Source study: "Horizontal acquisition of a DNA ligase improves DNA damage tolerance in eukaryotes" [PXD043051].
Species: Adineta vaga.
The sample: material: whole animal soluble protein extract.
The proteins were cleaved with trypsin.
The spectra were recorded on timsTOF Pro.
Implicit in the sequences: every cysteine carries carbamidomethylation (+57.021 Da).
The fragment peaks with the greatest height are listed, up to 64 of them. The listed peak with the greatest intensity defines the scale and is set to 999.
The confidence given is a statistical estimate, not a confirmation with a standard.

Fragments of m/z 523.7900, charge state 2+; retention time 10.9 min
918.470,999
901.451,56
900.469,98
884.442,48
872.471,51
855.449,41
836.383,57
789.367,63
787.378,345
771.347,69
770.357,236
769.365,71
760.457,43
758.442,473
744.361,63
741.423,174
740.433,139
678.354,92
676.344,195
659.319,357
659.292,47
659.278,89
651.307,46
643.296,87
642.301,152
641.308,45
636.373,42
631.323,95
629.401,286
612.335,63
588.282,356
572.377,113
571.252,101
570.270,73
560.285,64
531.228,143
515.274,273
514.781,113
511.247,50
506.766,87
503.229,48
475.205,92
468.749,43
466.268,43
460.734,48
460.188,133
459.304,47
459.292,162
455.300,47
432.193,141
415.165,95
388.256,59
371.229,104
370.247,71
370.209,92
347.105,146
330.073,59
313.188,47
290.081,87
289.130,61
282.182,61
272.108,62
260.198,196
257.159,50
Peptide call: KCEGIAQLK
Est. probability: 0.50
Other possibilities: KCEGLAQLK [0.50]
Measured neutral mass: 1045.565 Da
Interpreted peaks, assuming the first: 918.470 is y8; 758.442 is y7; 659.319 is b6; 588.282 is b5; 787.378 is b7; 629.401 is y6; 515.274 is parent-NH3++; 770.357 is b7-NH3; 260.198 is y2; 741.423 is y7-NH3; 459.292 is y4; 642.301 is b6-NH3; 347.105 is int(CEG); 740.433 is y7-H2O; 460.188 is int(CEGI); 572.377 is y5; 514.781 is parent-H2O++; 371.229 is y3-NH3; 571.252 is b5-NH3; 900.469 is b8; 631.323 is a6; 370.209 is int(GIAQ); 475.205 is b4; 290.081 is int(CE); 570.270 is b5-H2O; 370.247 is y3-H2O; 769.365 is b7-H2O; 560.285 is a5; 272.108 is b2-NH3; 289.130 is b2; 388.256 is y3; 901.451 is y8-NH3; 872.471 is a8; 313.188 is int(IAQ); 641.308 is b6-H2O